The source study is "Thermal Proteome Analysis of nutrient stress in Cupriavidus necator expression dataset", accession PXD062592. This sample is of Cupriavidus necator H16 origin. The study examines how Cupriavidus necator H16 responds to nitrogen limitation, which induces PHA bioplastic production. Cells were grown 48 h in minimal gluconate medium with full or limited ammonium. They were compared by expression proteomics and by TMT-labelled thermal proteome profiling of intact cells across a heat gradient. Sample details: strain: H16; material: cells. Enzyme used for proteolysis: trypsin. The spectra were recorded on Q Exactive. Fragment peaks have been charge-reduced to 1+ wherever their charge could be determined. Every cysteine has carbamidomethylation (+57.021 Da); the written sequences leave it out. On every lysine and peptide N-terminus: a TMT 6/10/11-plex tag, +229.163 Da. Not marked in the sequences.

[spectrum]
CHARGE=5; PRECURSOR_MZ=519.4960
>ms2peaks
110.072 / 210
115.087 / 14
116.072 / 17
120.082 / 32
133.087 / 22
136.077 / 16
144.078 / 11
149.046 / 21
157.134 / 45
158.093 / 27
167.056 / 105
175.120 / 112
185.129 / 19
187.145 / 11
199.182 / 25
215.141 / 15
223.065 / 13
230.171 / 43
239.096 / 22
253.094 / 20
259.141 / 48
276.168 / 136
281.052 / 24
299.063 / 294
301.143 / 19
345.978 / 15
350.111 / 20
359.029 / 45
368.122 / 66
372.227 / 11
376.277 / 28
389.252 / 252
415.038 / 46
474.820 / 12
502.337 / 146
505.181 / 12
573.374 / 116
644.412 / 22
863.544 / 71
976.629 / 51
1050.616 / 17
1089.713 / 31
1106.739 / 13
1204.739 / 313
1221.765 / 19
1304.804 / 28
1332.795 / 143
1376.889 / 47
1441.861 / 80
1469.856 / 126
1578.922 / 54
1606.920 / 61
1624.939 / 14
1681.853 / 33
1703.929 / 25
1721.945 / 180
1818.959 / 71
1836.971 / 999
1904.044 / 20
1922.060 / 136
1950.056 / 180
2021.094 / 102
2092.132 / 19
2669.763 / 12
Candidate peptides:
1. FKELLDQHHDDLAALITR [99%]
Modifications: only the fixed ones
Elemental formula: C111[13C]8H191N29[15N]2O33
Error: +0.3 ppm
Share of listed intensity explained: 81%
Bonds covered: 15 of 17
Neutral mass: 2592.444 Da
Order not fixed by the main ion series: F1-E3
Assigned peaks: b11 1836.971 | b6 1204.739 | y3 389.252 | imm. H 110.072 | b12 1950.056 | b10 1721.945 | y4 502.337 | b7 1332.795 | y2 276.168 | a12 1922.060 | b8 1469.856 | y5 573.374 | y1 175.120 | b13 2021.094 | a8 1441.861 | b11-H2O 1818.959 | b3 863.544 | HDD internal 368.122 | b9 1606.920 | a9 1578.922 | b4 976.629 | y2-NH3 259.141 | LA-CO internal 157.134 | tag ion 230.171 | imm. F 120.082 | b5 1089.713 | a7 1304.804 | y1-NH3 158.093 | b10-H2O 1703.929 | y6 644.412 | HD internal 253.094 | b14 2092.132 | LA internal 185.129 | IT internal 215.141 | HHDD internal 505.181 | y3-NH3 372.227 | IT-CO internal 187.145